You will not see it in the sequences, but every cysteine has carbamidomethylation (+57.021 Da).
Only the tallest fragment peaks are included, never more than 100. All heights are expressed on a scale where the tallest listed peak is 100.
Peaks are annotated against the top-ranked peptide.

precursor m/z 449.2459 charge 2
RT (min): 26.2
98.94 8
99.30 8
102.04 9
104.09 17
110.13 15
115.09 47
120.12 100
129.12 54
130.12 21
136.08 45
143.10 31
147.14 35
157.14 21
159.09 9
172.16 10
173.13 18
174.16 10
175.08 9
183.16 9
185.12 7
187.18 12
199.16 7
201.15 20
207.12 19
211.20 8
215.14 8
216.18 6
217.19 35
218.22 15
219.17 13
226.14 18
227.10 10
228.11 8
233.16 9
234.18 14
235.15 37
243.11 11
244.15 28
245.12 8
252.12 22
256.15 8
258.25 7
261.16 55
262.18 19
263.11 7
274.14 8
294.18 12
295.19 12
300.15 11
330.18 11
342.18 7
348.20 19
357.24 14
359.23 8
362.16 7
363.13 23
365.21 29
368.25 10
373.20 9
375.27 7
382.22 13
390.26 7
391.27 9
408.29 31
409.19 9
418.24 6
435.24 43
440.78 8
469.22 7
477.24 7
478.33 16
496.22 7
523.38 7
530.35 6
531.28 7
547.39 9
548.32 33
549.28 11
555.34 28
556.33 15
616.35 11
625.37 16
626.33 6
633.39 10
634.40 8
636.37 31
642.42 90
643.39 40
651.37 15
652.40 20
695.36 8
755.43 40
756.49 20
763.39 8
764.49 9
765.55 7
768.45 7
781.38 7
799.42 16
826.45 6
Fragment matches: y1 +K (147.14); y2 +N (261.16); y3 +F (408.29); y4 +F (555.34); y5 +S (642.42); y6 +I (755.43); y7 +A (826.45); b2 +AA (143.10); b3 +I (256.15); y1-H2O (129.12); y2-NH3 (244.15); y3-H2O (390.26); y3-NH3 (391.27); y5-NH3 (625.37); a2 (115.09); imm(F) (120.12); y3 iso1 (409.19); y5-NH3 iso1 (626.33); y5 iso1 (643.39); y6 iso1 (756.49)
Rank 1: AAISFFNK (99%)
Mods: none; Calculated monoisotopic mass: 896.4756 Da; Mass error: +1.8 ppm; Intensity explained: 38%; Bond coverage: 7 of 7; Protein match: Tetratricopeptide TPR_2 repeat protein (Nmar_1019, A9A3I3)

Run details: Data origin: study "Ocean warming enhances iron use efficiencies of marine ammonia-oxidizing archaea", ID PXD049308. The sample derives from Nitrosopumilus maritimus SCM1. The digestion used trypsin. The peptides were measured on Orbitrap Fusion. MS2 resolution: low (0.5 m/z tolerance).